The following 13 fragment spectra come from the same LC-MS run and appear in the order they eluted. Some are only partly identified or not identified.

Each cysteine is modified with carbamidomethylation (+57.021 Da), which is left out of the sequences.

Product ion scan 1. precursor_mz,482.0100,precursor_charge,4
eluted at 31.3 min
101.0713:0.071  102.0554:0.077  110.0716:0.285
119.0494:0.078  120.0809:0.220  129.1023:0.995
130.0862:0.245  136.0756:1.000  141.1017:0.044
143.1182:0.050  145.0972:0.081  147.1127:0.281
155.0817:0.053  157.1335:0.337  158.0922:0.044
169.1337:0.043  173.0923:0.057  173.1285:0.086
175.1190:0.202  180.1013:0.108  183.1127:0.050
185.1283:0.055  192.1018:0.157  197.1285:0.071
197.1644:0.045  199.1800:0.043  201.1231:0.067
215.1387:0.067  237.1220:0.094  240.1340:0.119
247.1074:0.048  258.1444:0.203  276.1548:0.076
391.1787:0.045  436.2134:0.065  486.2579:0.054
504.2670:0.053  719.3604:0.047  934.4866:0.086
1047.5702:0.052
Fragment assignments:
| m/z | ion |
|---|---|
| 147.11 | y1 +K |
| 719.36 | y6 |
| 934.49 | y8 +SK |
| 1047.57 | y9 +L |
| 185.13 | b2 +AL |
| 129.10 | y1-H2O |
| 130.09 | y1-NH3 |
| 157.13 | a2 |
| 102.06 | Imm-E |
| 136.08 | Imm-Y |
Proposed sequence: ALYTATEKLSKENESLK, fairly confident, 90%
PTMs: none
Precursor mass error: -2.3 ppm
Cleavages seen: 5 of 16
Observed mass: 1924.011 Da
Order not shown by the fragments: A1-L2, Y3-K8, S10-K11, E12-L16

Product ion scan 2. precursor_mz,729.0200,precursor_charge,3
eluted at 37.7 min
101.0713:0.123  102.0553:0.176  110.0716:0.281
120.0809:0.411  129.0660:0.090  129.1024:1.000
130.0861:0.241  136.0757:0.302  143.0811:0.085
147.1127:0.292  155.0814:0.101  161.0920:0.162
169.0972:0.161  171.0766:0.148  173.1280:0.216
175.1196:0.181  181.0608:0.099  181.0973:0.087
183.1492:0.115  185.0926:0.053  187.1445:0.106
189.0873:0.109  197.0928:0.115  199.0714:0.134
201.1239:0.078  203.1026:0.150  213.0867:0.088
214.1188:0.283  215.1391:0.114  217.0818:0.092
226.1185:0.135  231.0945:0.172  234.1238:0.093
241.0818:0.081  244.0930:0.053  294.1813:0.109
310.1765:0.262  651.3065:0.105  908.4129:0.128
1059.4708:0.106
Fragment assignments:
| m/z | ion |
|---|---|
| 147.11 | y1 +K |
| 294.18 | y2 +F |
| 651.31 | y5 +DNQ |
| 908.41 | y7 +EQ |
| 214.12 | b2 +VN |
| 129.10 | y1-H2O |
| 130.09 | y1-NH3 |
| 197.09 | b2-NH3 |
| 101.07 | Imm-Q |
| 102.06 | Imm-E |
| 120.08 | Imm-F |
Proposed sequence: VNFTEIDKN(deam)SKEQDNQFK, leaning, 80%
Observed mass: 2184.038 Da

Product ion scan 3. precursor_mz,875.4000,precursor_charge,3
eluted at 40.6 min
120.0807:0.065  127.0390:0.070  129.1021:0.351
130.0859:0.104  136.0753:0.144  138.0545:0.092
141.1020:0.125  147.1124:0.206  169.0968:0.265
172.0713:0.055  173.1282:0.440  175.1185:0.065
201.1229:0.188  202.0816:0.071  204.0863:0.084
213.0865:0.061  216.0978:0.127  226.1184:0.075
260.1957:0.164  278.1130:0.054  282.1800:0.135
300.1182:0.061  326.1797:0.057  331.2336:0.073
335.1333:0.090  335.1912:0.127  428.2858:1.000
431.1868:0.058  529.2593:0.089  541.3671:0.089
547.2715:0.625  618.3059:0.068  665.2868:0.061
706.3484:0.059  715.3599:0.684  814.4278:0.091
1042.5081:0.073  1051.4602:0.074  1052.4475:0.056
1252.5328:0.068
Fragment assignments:
| m/z | ion |
|---|---|
| 147.11 | y1 +K |
| 335.19 | y3 +ST |
| 547.27 | y5 +PD |
| 618.31 | y6 +A |
| 715.36 | y7 +P |
| 814.43 | y8 +V |
| 1042.51 | y11 +GGN |
| 201.12 | b2 +SL |
| 706.35 | b6 |
| 1051.46 | b9 +TED |
| 1252.53 | b11 +SN |
| 129.10 | y1-H2O |
| 130.09 | y1-NH3 |
| 529.26 | y5-H2O |
| 173.13 | a2 |
| 141.10 | int PA-CO |
| 169.10 | int PA |
| 172.07 | int GN |
| 202.08 | int SN |
| 213.09 | int PD |
| 300.12 | int PDS |
| 136.08 | Imm-Y |
Proposed sequence: SLADYRTEDSNAGNSGGNVPAPDSTK via the M+1 peak, leaning, 80% or SLADYRTEDSNAGN(deam)SGGNVPAPDSTK, doubtful, 5%
Either deamidation, or the instrument picked a heavier isotope.
Observed mass: 2623.178 Da (M+1 peak)

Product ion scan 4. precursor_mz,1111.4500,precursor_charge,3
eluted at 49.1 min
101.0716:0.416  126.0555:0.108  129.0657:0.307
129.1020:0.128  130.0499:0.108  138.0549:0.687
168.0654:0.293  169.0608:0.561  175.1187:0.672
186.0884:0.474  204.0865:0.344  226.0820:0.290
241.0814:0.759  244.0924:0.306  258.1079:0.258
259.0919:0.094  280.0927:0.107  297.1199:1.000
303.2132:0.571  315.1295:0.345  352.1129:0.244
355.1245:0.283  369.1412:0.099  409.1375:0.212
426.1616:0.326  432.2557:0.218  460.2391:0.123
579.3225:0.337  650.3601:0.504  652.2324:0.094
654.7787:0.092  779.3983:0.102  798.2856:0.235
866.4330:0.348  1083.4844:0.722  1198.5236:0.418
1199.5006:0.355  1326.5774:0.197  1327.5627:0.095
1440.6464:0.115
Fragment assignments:
| m/z | ion |
|---|---|
| 175.12 | y1 +R |
| 303.21 | y2 +K |
| 432.26 | y3 +E |
| 579.32 | y4 +F |
| 650.36 | y5 +A |
| 779.40 | y6 +E |
| 866.43 | y7 +S |
| 1083.48 | y9 +GC |
| 1198.52 | y10 +D |
| 1326.58 | y11 +Q |
| 315.13 | b3 +EGQ |
| 654.78 | y11-H2O 2+ |
| 169.06 | b2-H2O |
| 297.12 | b3-H2O |
| 426.16 | b4-H2O |
| 798.29 | b7-H2O |
| 186.09 | int GQ |
| 226.08 | int EN-H2O |
| 241.08 | int EE-H2O |
| 244.09 | int EN |
| 258.11 | int QE |
| 259.09 | int EE |
| 101.07 | Imm-Q |
Proposed sequence: EGQEENETCSGGNENQELQDGCSEAFEKR via the M+1 peak, fairly confident, 85%
PTMs: only the fixed ones
Cleavages seen: 11 of 28
Observed mass: 3331.328 Da (M+1 peak)
Order not shown by the fragments: E1-Q3, E4-L18, G21-C22

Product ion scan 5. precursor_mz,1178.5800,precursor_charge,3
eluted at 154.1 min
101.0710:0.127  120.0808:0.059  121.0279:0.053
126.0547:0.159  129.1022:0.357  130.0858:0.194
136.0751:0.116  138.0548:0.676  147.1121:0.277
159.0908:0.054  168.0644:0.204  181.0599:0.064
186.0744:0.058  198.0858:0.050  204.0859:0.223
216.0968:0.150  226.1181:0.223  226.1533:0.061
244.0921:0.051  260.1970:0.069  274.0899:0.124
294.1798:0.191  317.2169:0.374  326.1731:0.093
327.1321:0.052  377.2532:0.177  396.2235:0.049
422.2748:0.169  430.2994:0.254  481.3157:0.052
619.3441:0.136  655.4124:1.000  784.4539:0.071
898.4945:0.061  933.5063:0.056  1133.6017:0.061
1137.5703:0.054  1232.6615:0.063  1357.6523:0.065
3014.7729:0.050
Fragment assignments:
| m/z | ion |
|---|---|
| 147.11 | y1 +K |
| 260.20 | y2 +L |
| 317.22 | y3 +G |
| 430.30 | y4 +L |
| 655.41 | y6 +PQ |
| 784.45 | y7 +E |
| 898.49 | y8 +N |
| 226.15 | b2 +KP |
| 422.27 | b4 +PV |
| 933.51 | b8 |
| 1133.60 | b10 +AE |
| 1232.66 | b11 +V |
| 129.10 | y1-H2O |
| 130.09 | y1-NH3 |
| 198.09 | int QS-H2O |
| 216.10 | int QS |
| 226.12 | int PQ |
| 244.09 | int DQ |
| 294.18 | int PPV |
| 396.22 | int PQLG |
| 619.34 | int PPVPLD |
| 101.07 | Imm-Q |
| 159.09 | Imm-W |
Proposed sequence: KPPVPLDWAEVQSQGEETNASDQQNEPQLGLK via the M+1 peak, leaning, 80%
Observed mass: 3532.718 Da (M+1 peak)

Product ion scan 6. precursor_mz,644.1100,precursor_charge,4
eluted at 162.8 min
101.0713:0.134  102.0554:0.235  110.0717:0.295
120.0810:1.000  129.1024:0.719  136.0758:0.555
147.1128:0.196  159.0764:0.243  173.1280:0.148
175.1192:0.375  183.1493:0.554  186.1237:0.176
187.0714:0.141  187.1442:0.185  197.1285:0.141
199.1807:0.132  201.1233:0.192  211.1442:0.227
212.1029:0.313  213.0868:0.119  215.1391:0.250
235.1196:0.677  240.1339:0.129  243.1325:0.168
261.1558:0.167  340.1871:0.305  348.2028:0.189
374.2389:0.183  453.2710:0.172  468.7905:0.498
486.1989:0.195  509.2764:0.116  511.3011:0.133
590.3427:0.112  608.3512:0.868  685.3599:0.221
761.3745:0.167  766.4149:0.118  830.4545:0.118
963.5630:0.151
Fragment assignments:
| m/z | ion |
|---|---|
| 147.11 | y1 +K |
| 261.16 | y2 +N |
| 374.24 | y3 +I |
| 511.30 | y4 +H |
| 608.35 | y5 +P |
| 963.56 | y8 +ELI |
| 129.10 | y1-H2O |
| 101.07 | a1 |
| 340.19 | int PIE |
| 348.20 | int IPH |
| 453.27 | int IPIE |
| 102.06 | Imm-E |
| 110.07 | Imm-H |
| 120.08 | Imm-F |
Proposed sequence: QGSFTIEKPSPNIPIELIPHINK via the M+1 peak, fairly confident, 90%
PTMs: none
Cleavages seen: 6 of 22
Observed mass: 2572.411 Da (M+1 peak)
Order not shown by the fragments: Q1-I15, E16-I18

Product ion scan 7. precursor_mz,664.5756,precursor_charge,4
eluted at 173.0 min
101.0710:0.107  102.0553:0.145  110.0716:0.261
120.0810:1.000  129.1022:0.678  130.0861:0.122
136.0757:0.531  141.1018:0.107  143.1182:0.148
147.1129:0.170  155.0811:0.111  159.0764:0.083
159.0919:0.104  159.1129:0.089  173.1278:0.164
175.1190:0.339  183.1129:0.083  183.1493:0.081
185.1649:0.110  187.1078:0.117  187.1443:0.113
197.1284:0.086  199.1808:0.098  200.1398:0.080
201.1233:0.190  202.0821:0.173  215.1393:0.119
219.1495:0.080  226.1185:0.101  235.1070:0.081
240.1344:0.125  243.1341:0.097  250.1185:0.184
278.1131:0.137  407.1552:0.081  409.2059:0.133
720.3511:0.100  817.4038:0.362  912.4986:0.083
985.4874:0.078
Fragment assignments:
| m/z | ion |
|---|---|
| 147.11 | y1 +K |
| 720.35 | y7 |
| 817.40 | y8 +P |
| 409.21 | y8 2+ |
| 985.49 | y10 +PA |
| 278.11 | b2 +NY |
| 407.16 | b3 +E |
| 129.10 | y1-H2O |
| 130.09 | y1-NH3 |
| 250.12 | a2 |
| 155.08 | int GP |
| 159.08 | int AS |
| 159.11 | int SV-CO |
| 173.13 | int SL-CO |
| 183.11 | int SL-H2O |
| 187.11 | int SV |
| 187.14 | int LT-CO |
| 197.13 | int LT-H2O |
| 201.12 | int SL |
| 215.14 | int LT |
| 226.12 | int GPA |
| 235.11 | int FS |
| 101.07 | Imm-Q |
| 102.06 | Imm-E |
| 120.08 | Imm-F |
| 136.08 | Imm-Y |
Proposed sequence: NYEASVDSLTFSVVTGPAPSQEAGTK, tentative, 60%
Observed mass: 2654.273 Da

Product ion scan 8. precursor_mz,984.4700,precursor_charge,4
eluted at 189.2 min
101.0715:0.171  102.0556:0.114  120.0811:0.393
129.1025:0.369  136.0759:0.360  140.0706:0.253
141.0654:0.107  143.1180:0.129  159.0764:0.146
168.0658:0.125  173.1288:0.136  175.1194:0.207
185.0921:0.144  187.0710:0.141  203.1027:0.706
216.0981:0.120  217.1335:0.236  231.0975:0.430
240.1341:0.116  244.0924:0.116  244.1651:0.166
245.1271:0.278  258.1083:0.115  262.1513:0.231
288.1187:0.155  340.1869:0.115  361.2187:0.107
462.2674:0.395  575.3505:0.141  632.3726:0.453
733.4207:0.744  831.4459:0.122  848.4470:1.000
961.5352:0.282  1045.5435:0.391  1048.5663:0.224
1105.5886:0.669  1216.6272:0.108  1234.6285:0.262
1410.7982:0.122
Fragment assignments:
| m/z | ion |
|---|---|
| 175.12 | y1 +R |
| 262.15 | y2 +S |
| 361.22 | y3 +V |
| 462.27 | y4 +T |
| 575.35 | y5 +I |
| 632.37 | y6 +G |
| 733.42 | y7 +T |
| 848.45 | y8 +D |
| 961.54 | y9 +I |
| 1048.57 | y10 +S |
| 1105.59 | y11 +G |
| 1234.63 | y12 +E |
| 231.10 | b2 +TE |
| 288.12 | b3 +G |
| 245.13 | y2-NH3 |
| 1216.63 | y12-H2O |
| 203.10 | a2 |
| 141.07 | int GT-H2O |
| 159.08 | int GT |
| 187.07 | int EG |
| 216.10 | int DQ-CO |
| 244.09 | int DQ |
| 258.11 | int QE |
| 101.07 | Imm-Q |
| 102.06 | Imm-E |
| 120.08 | Imm-F |
| 136.08 | Imm-Y |
Proposed sequence: TEGTQEADQYADEKTKDVPFFEGLEGSIDTGITVSR via the M+1 peak, fairly confident, 90%
PTMs: none
Cleavages seen: 14 of 35
Observed mass: 3933.851 Da (M+1 peak)
Order not shown by the fragments: T1-E2, T4-L24

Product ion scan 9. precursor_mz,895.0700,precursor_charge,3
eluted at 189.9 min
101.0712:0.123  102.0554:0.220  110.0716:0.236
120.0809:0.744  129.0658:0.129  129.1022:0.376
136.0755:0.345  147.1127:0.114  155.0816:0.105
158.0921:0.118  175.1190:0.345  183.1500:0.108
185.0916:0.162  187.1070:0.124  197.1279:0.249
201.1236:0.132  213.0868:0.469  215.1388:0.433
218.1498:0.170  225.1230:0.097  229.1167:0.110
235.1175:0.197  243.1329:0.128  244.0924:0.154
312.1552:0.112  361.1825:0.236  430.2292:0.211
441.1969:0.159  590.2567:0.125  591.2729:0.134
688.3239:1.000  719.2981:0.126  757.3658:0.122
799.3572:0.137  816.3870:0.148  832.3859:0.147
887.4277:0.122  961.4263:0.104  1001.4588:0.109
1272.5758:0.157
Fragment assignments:
| m/z | ion |
|---|---|
| 175.12 | y1 +R |
| 361.18 | y3 +GE |
| 591.27 | y5 +TE |
| 688.32 | y6 +P |
| 816.39 | y7 +Q |
| 887.43 | y8 +A |
| 1001.46 | y9 +N |
| 243.13 | b2 +EI |
| 158.09 | y1-NH3 |
| 799.36 | y7-NH3 |
| 225.12 | b2-H2O |
| 102.06 | a1 |
| 215.14 | a2 |
| 201.12 | int LD-CO |
| 229.12 | int LD |
| 235.12 | int PH |
| 244.09 | int EN |
| 757.37 | int PHFFLD |
| 101.07 | Imm-Q |
| 110.07 | Imm-H |
| 120.08 | Imm-F |
| 136.08 | Imm-Y |
Proposed sequence: EIEN(deam)YPHFFLDFENAQPTEGER, fairly confident, 85%
PTMs: deamidation on N4
Precursor mass error: +0.3 ppm
Cleavages seen: 8 of 21
Observed mass: 2682.188 Da
Order not shown by the fragments: E1-I2, E3-E13, T18-E19, G20-E21

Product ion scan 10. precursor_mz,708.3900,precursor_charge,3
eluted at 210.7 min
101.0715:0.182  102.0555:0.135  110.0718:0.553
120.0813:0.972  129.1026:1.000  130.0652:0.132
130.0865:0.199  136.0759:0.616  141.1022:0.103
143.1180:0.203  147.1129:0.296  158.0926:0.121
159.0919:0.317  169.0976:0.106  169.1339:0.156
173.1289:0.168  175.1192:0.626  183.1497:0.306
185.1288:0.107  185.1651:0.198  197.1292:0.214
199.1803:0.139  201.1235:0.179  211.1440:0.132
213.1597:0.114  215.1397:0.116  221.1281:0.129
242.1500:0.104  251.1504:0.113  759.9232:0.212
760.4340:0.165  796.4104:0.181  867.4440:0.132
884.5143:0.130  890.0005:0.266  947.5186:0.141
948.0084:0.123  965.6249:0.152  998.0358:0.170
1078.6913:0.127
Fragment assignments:
| m/z | ion |
|---|---|
| 175.12 | y1 +R |
| 759.92 | y12 2+ |
| 890.00 | y14 2+ +FI |
| 947.52 | y15 2+ +D |
| 998.04 | y16 2+ +T |
| 158.09 | y1-NH3 |
| 120.08 | Imm-F |
| 136.08 | Imm-Y |
| 159.09 | Imm-W |
Proposed sequence: KTDFIPYRDSVLTWLLR, fairly confident, 90%
PTMs: none
Precursor mass error: -4.4 ppm
Cleavages seen: 5 of 16
Observed mass: 2122.148 Da
Order not shown by the fragments: F4-I5, P6-L16

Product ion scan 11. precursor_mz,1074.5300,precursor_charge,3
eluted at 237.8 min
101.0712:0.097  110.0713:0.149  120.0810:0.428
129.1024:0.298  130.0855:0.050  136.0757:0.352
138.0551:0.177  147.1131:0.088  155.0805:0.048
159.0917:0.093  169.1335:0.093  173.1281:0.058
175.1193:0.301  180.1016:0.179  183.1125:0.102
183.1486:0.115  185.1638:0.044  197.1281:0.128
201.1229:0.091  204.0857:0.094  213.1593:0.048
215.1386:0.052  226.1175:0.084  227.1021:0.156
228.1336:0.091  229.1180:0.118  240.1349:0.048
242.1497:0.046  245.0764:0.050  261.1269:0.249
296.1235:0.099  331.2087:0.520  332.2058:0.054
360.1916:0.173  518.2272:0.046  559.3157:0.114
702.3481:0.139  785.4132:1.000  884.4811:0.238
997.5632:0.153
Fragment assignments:
| m/z | ion |
|---|---|
| 175.12 | y1 +R |
| 331.21 | y3 +GV |
| 559.32 | y5 +LD |
| 785.41 | y7 +PE |
| 884.48 | y8 +V |
| 997.56 | y9 +L |
| 261.13 | b2 +LM(ox) |
| 360.19 | b3 +V |
| 702.35 | b7 |
| 197.13 | b2-CH4SO |
| 173.13 | int SI-CO |
| 183.11 | int SI-H2O |
| 185.16 | int VL-CO |
| 201.12 | int SI |
| 213.16 | int VL |
| 227.10 | int PE |
| 229.12 | int LD |
| 242.15 | int IQ |
| 245.08 | int DE |
| 101.07 | Imm-Q |
| 120.08 | Imm-F |
| 136.08 | Imm-Y |
Proposed sequence: LM(ox)VVGDAPESIQFVLDEDSYLVPELDGVR, fairly confident, 90%
PTMs: oxidation on M2
Precursor mass error: -5.2 ppm
Cleavages seen: 9 of 28
Observed mass: 3220.568 Da
Order not shown by the fragments: L1-M2, V4-A7, P8-Y20, P23-E24, L25-D26, G27-V28

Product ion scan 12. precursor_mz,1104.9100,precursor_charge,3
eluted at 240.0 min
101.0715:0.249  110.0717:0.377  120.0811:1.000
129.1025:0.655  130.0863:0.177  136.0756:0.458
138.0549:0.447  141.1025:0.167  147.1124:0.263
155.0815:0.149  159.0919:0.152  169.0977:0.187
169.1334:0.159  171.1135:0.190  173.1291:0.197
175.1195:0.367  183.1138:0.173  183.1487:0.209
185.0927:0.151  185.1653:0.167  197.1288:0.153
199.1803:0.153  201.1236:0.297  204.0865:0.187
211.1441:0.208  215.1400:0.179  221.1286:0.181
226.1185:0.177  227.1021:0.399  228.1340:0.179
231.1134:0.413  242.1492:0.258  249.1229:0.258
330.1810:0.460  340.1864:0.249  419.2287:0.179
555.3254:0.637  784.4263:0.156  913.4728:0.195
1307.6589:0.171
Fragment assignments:
| m/z | ion |
|---|---|
| 175.12 | y1 +R |
| 555.33 | y5 |
| 784.43 | y7 +TQ |
| 913.47 | y8 +E |
| 1307.66 | y12 |
| 249.12 | b2 +FT |
| 419.23 | b4 +VA |
| 231.11 | b2-H2O |
| 330.18 | b3-H2O |
| 221.13 | a2 |
| 171.11 | int VA |
| 173.13 | int TV-CO |
| 183.11 | int TV-H2O |
| 185.09 | int SP |
| 201.12 | int TV |
| 226.12 | int QP |
| 227.10 | int PE |
| 242.15 | int IQ |
| 340.19 | int PEL |
| 101.07 | Imm-Q |
| 110.07 | Imm-H |
| 120.08 | Imm-F |
Proposed sequence: FTVAMSPELIQQFLQATVSGLHETQPPSVR via the M+1 peak, tentative, 60%
Observed mass: 3311.708 Da (M+1 peak)

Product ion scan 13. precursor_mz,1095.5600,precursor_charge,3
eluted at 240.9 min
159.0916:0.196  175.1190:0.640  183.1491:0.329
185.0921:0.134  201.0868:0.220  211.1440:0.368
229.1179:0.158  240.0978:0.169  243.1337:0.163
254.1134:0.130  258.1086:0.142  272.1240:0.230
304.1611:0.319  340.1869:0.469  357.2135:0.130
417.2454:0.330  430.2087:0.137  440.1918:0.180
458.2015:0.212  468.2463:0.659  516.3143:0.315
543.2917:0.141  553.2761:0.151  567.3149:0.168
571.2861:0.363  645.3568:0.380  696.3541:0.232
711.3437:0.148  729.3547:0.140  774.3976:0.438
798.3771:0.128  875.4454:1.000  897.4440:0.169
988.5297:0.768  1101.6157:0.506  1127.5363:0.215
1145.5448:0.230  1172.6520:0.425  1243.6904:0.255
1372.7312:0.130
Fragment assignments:
| m/z | ion |
|---|---|
| 175.12 | y1 +R |
| 304.16 | y2 +E |
| 417.25 | y3 +L |
| 516.31 | y4 +V |
| 645.36 | y5 +E |
| 774.40 | y6 +E |
| 875.45 | y7 +T |
| 988.53 | y8 +L |
| 1101.62 | y9 +L |
| 1172.65 | y10 +A |
| 1243.69 | y11 +A |
| 1372.73 | y12 +E |
| 185.09 | b2 +SP |
| 272.12 | b3 +S |
| 458.20 | b4 +W |
| 571.29 | b5 +I |
| 729.35 | b7 +SA |
| 1145.54 | b11 |
| 254.11 | b3-H2O |
| 440.19 | b4-H2O |
| 553.28 | b5-H2O |
| 711.34 | b7-H2O |
| 798.38 | b8-H2O |
| 897.44 | b9-H2O |
| 1127.54 | b11-H2O |
| 430.21 | a4 |
| 543.29 | a5 |
| 183.15 | int PL-CO |
| 201.09 | int EA |
| 211.14 | int PL |
| 229.12 | int VE |
| 240.10 | int EQ-H2O |
| 243.13 | int LE |
| 258.11 | int EQ |
| 340.19 | int EPL |
| 468.25 | int PLEQ |
| 567.31 | int PLEQV |
| 696.35 | int PLEQVE |
| 159.09 | Imm-W |
Proposed sequence: SPSWISASVTEPLEQVEAEAALLTEEVLER via the M+1 peak, fairly confident, 90%
PTMs: none
Cleavages seen: 18 of 29
Observed mass: 3283.658 Da (M+1 peak)
Order not shown by the fragments: S1-P2, S6-A7, S8-E11, P12-A18

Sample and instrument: Sample species: Homo sapiens. Sample details: strain: HUVEC (primary human umbilical vein endothelial cells); material: endothelial cells; treatment: interleukin 1-beta; extract: cytoplasmic fraction; method: Q Exactive, data-dependent acquisition, label-free. The protease used was trypsin. Fragmentation was done with HCD.